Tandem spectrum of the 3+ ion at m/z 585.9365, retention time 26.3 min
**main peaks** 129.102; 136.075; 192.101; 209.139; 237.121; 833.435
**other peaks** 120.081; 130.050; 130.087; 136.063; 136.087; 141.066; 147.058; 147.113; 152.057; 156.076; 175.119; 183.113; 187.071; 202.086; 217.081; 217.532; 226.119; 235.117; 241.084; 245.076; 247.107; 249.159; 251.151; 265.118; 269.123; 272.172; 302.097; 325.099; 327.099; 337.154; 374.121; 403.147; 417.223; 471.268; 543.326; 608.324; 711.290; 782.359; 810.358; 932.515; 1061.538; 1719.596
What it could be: {"YTGEDEEVPQHAQPR": 0.99}
PTMs: none; Formula: C74H110N22O28; Share of listed intensity explained: 51%; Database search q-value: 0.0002; Observed mass: 1754.788 Da
Peak assignments:
- immonium Y, 136.075
- y1, 175.119
- internal GE, 187.071
- internal ED-28, 217.081
- internal PQ, 226.119
- a2, 237.121
- internal ED, 245.076
- b2-18, 247.107
- b2, 265.118
- y2, 272.172
- internal GED, 302.097
- internal EDE, 374.121
- internal TGED, 403.147
- y7^2, 417.223
- y4, 471.268
- y5, 608.324
- y7, 833.435
- y8, 932.515
- y9, 1061.538

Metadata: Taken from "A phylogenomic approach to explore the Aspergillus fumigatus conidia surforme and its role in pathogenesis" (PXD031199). Recorded for this sample: material: conidial surface peptides (trypsin shaving); medium: potato dextrose agar. Cleaved with trypsin. Spectra from Q Exactive HF.